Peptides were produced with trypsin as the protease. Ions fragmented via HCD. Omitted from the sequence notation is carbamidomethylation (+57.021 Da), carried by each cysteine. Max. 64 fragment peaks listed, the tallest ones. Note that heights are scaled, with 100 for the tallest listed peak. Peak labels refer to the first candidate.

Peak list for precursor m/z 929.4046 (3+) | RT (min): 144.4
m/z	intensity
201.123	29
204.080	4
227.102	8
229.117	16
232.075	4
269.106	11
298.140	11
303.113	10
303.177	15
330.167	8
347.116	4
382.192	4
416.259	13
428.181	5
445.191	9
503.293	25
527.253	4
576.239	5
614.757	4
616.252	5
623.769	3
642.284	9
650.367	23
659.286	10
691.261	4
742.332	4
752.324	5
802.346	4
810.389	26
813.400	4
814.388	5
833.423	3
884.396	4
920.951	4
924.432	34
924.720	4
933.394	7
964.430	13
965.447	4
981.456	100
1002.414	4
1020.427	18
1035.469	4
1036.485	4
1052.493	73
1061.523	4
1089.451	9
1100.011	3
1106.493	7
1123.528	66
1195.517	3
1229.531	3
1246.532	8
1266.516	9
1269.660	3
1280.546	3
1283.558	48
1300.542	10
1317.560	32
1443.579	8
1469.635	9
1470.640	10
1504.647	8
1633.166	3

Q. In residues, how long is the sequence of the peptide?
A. Length: 24 residues.

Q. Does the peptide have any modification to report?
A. No reportable modification.

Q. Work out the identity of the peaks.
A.
| m/z | ion |
|---|---|
| 981.456 | y8 |
| 1052.493 | y9 |
| 1123.528 | y10 |
| 1283.558 | y11 |
| 924.432 | y7 |
| 1317.560 | b12 |
| 201.123 | a2 |
| 810.389 | y6 |
| 503.293 | y4 |
| 650.367 | y5 |
| 1020.427 | b9 |
| 229.117 | b2 |
| 303.177 | y2 |
| 416.259 | y3 |
| 964.430 | y8-NH3 |
| 298.140 | PEA internal |
| 659.286 | b12^2+ |
| 303.113 | CAA internal |
| 1470.640 | y12 13C |
| 1300.542 | b12-NH3 |
| 642.284 | y11^2+ |
| 1266.516 | y11-NH3 |
| 1469.635 | y12 |
| 445.191 | b4 |
| 1246.532 | b11 |
| 227.102 | PE internal |
| 330.167 | b3 |
| 933.394 | b8 |
| 1106.493 | y10-NH3 |
| 752.324 | b13^2+ |
| 576.239 | b5 |
| 347.116 | WC internal |
| 232.075 | CA internal |
| 1002.414 | b9-H2O |
| 691.261 | b6 |
| 1035.469 | y9-NH3 |
| 204.080 | CA-CO internal |
| 614.757 | b11-H2O^2+ |
| 623.769 | b11^2+ |

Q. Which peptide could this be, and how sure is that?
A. DLTDMDKNSPEAWCAAGNCFSLQR (prob. 99%)

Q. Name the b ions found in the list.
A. b2, b3, b4, b5, b6, b8, b9, b11, b12 and b13.

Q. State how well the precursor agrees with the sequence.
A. With a calculated m/z of 929.4038, the error comes to +0.9 ppm.

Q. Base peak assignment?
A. m/z 981.456 is identified as y8, representing the last 8 residues (GNCFSLQR), charge 1+.